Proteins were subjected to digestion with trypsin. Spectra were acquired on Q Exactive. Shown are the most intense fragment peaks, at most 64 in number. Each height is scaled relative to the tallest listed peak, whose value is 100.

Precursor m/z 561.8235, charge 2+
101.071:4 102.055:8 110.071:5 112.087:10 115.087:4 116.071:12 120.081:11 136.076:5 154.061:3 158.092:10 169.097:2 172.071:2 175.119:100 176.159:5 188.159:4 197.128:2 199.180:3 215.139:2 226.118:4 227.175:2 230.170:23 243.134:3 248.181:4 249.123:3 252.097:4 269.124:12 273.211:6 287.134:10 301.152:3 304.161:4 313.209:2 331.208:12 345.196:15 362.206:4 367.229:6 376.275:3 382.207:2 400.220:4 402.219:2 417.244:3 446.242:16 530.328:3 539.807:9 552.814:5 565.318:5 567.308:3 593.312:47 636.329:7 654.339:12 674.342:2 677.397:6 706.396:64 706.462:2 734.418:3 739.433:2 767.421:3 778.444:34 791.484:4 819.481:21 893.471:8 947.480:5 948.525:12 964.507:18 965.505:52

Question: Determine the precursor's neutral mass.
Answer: 1121.632 Da, calculated as (m/z − 1.00728) × 2.

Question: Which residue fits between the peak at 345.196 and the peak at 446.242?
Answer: They sit 101.046 apart, and that matches threonine (T) (residue mass 101.048).

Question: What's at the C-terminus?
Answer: R, arginine.

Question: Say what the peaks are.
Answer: y(1) 175.119, y(2) 304.161, y(3) 417.244, y(4) 530.328, y(5) 677.397, y(6) 778.444, b(1) 345.196, b(2) 446.242, b(3) 593.312, b(4) 706.396, b(5) 819.481, b(6) 948.525, y(1)-NH3 158.092, y(2)-NH3 287.134, y(3)-NH3 400.220, a(3) 565.318, a(5) 791.484, p-H2O 2+ 552.814, int LI-CO 199.180, int IE-CO 215.139, int LI 227.175, int IE 243.134, int TF 249.123, int TFL 362.206, imm E 102.055, imm R-NH3 112.087, imm F 120.081, intact tag 230.170

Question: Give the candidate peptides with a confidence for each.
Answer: [TMT6plex]-DTFLIER
Match confidence: confident, 99%

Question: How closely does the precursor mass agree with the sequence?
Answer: The m/z should be 561.8215 in theory, so the error is +3.6 ppm.

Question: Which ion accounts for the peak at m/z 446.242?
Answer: mz=446.242; ion=b(2); description=the first 2 residues (DT), charge 1+

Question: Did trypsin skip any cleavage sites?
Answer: Count: 0.

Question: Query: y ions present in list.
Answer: y1, y2, y3, y4, y5 and y6.